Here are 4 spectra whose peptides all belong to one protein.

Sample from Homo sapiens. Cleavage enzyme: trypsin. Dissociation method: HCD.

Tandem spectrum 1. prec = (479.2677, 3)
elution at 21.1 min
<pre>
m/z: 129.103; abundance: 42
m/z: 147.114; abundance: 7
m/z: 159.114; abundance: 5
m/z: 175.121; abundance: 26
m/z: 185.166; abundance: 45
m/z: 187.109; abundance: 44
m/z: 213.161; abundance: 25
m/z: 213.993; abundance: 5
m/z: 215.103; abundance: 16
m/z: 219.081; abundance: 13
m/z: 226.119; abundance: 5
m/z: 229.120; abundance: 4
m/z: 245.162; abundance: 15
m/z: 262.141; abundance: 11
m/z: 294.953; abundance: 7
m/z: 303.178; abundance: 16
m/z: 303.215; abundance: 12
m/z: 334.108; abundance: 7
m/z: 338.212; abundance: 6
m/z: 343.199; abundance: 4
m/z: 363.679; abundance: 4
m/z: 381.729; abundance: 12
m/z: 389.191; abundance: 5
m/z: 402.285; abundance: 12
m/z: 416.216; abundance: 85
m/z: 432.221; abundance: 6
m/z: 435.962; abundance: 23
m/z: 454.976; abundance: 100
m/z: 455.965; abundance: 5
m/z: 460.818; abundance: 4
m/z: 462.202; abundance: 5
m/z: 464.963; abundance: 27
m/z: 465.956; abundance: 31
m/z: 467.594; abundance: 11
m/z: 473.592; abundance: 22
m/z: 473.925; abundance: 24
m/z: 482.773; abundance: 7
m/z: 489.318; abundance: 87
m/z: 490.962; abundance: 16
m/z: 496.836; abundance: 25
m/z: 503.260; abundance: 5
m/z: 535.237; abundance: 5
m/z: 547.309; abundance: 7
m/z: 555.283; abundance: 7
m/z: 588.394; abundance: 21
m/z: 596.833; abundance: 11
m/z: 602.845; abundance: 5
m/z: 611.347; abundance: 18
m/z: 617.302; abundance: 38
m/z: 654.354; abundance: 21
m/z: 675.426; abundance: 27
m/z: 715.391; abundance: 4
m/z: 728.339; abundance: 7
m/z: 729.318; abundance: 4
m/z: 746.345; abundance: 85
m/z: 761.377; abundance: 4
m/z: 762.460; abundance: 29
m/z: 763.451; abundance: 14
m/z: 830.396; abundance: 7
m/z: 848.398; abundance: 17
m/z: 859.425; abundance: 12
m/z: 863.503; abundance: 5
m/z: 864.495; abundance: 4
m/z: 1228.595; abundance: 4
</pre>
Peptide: KDVETTSSVSVKR
Reliability: confident, 99%
Assignments: 175.121 -> y1+, 303.215 -> y2+, 402.285 -> y3+, 489.318 -> y4+, 245.162 -> y4++, 588.394 -> y5+, 675.426 -> y6+, 338.212 -> y6++, 762.460 -> y7+, 381.729 -> y7++, 863.503 -> y8+, 482.773 -> y9++, 547.309 -> y10++, 596.833 -> y11++, 654.354 -> y12++, 343.199 -> b3+, 761.377 -> b7+, 848.398 -> b8+, 226.119 -> b2-H2O+, 555.283 -> b5-H2O+, 830.396 -> b8-H2O+, 473.592 -> p-NH3+++, 473.925 -> p-NH3+++ isotope

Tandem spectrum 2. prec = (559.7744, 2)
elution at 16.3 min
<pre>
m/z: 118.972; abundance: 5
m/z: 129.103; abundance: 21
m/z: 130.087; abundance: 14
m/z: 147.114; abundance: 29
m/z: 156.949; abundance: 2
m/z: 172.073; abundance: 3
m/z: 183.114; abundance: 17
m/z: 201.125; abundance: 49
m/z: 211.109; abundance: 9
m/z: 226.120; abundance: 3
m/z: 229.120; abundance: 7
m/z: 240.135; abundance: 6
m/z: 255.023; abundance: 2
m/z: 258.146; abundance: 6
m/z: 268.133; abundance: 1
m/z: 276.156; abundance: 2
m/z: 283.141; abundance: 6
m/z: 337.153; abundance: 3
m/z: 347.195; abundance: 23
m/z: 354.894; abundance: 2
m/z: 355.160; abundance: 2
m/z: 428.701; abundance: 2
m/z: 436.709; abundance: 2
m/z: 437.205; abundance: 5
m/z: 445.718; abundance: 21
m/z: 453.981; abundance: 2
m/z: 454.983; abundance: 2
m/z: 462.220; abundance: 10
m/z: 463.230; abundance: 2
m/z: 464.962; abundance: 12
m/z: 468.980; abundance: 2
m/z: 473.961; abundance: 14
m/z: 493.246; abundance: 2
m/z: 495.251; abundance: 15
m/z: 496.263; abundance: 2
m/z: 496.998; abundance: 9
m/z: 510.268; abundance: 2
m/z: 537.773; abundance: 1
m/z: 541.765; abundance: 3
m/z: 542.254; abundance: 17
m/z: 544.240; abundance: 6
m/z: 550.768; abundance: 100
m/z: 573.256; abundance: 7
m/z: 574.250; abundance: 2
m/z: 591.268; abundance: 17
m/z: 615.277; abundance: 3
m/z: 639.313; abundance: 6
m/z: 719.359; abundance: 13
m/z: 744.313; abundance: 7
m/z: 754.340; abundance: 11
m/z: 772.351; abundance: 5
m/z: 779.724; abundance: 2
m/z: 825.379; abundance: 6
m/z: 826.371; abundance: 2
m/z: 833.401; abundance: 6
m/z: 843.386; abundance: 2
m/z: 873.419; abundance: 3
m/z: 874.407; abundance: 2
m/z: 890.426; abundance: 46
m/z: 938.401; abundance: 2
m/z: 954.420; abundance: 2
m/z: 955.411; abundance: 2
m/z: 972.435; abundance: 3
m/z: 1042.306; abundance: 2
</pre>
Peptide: EVGNKEDAEK
Reliability: confident, 99%
Assignments: 147.114 -> y1+, 276.156 -> y2+, 347.195 -> y3+, 462.220 -> y4+, 591.268 -> y5+, 719.359 -> y6+, 833.401 -> y7+, 890.426 -> y8+, 445.718 -> y8++, 495.251 -> y9++, 229.120 -> b2+, 772.351 -> b7+, 843.386 -> b8+, 972.435 -> b9+, 129.103 -> y1-H2O+, 130.087 -> y1-NH3+, 573.256 -> y5-H2O+, 436.709 -> y8-H2O++, 437.205 -> y8-NH3++, 211.109 -> b2-H2O+, 268.133 -> b3-H2O+, 510.268 -> b5-H2O+, 639.313 -> b6-H2O+, 754.340 -> b7-H2O+, 825.379 -> b8-H2O+, 826.371 -> b8-NH3+, 954.420 -> b9-H2O+, 955.411 -> b9-NH3+, 201.125 -> a2+, 258.146 -> a3+, 550.768 -> p-H2O++, 172.073 -> GN internal

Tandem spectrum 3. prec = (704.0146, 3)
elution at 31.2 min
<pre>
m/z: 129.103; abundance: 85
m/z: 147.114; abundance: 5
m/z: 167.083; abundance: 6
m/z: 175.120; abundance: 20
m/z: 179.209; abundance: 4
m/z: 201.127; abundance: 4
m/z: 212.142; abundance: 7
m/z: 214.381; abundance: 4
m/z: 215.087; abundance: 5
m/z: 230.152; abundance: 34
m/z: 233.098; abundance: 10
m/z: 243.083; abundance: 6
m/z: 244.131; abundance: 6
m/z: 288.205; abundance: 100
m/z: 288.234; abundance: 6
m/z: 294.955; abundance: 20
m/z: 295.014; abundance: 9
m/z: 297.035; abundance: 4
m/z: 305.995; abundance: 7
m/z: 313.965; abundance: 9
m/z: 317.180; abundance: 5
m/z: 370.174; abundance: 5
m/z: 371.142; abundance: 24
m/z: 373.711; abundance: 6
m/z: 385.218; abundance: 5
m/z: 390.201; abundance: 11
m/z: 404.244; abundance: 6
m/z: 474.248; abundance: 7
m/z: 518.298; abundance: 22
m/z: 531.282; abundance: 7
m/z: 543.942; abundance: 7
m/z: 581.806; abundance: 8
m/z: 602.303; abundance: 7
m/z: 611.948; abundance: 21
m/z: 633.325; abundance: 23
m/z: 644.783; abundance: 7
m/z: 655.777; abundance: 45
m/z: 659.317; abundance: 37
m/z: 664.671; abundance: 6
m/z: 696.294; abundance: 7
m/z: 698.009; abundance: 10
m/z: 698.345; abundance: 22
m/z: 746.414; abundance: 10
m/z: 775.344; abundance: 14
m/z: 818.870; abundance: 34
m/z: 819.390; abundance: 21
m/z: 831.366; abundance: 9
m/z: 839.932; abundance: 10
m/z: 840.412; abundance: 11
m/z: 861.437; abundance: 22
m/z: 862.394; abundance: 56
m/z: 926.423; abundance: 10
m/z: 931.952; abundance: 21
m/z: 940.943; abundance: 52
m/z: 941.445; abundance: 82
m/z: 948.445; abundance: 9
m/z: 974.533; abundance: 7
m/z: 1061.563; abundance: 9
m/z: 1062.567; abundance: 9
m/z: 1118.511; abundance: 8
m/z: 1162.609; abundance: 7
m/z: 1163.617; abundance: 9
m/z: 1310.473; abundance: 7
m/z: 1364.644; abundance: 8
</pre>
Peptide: TKSDSGTAAQ[Deamidated]TSLDIDKNEK
Reliability: confident, 99%
Assignments: 147.114 -> y1+, 390.201 -> y3+, 518.298 -> y4+, 633.325 -> y5+, 746.414 -> y6+, 373.711 -> y6++, 861.437 -> y7+, 974.533 -> y8+, 1061.563 -> y9+, 531.282 -> y9++, 1162.609 -> y10+, 581.806 -> y10++, 839.932 -> y16++, 940.943 -> y18++, 230.152 -> b2+, 317.180 -> b3+, 819.390 -> b9+, 948.445 -> b10+, 1364.644 -> b14+, 129.103 -> y1-H2O+, 931.952 -> y18-H2O++, 212.142 -> b2-H2O+, 659.317 -> b7-H2O+, 1118.511 -> b12-H2O+, 698.009 -> p-H2O+++, 698.345 -> p-NH3+++, 244.131 -> TAA internal, 941.445 -> y18++ isotope, 1062.567 -> y9+ isotope, 1163.617 -> y10+ isotope

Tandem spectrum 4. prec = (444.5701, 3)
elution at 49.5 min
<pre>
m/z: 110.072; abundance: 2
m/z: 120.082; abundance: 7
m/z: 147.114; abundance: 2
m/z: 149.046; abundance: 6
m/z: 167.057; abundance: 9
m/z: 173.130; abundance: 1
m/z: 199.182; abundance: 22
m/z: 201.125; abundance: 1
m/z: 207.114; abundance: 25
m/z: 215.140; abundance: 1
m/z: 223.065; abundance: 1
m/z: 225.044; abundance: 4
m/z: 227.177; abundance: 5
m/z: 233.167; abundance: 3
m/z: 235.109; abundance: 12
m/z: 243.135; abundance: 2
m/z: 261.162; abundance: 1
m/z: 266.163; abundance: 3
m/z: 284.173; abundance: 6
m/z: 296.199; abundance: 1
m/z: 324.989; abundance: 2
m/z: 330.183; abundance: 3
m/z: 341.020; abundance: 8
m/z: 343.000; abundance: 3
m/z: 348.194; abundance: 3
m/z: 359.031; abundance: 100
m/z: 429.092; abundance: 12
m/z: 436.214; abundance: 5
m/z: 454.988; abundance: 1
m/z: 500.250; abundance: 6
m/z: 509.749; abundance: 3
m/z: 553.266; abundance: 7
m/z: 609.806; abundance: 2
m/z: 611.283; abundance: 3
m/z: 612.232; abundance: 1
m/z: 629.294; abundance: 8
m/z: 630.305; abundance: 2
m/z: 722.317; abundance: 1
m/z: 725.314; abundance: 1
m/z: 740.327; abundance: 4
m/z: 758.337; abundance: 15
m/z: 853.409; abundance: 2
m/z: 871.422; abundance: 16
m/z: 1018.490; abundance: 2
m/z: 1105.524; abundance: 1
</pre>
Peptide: LLSFLEQ[Deamidated]SEHK
Reliability: confident, 99%
Assignments: 147.114 -> y1+, 284.173 -> y2+, 207.114 -> y3++, 500.250 -> y4+, 629.294 -> y5+, 758.337 -> y6+, 871.422 -> y7+, 436.214 -> y7++, 1018.490 -> y8+, 509.749 -> y8++, 1105.524 -> y9+, 553.266 -> y9++, 609.806 -> y10++, 227.177 -> b2+, 266.163 -> y2-H2O+, 611.283 -> y5-H2O+, 740.327 -> y6-H2O+, 853.409 -> y7-H2O+, 296.199 -> b3-H2O+, 199.182 -> a2+, 173.130 -> LS-CO internal, 201.125 -> LS internal, 215.140 -> LE-CO internal, 233.167 -> FL-CO internal, 235.109 -> SF internal, 243.135 -> LE internal, 261.162 -> FL internal, 330.183 -> LSF-H2O internal, 348.194 -> LSF internal, 110.072 -> immonium H, 120.082 -> immonium F

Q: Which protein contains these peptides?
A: BRCA1-A complex subunit RAP80 (UIMC1, Q96RL1).

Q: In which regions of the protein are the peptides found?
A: KDVETTSSVSVKR (20-32), EVGNKEDAEK (481-490), TKSDSGTAAQTSLDIDKNEK (543-562), LLSFLEQSEHK (625-635).

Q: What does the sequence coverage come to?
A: 8% of the protein: 54 of 719 residues.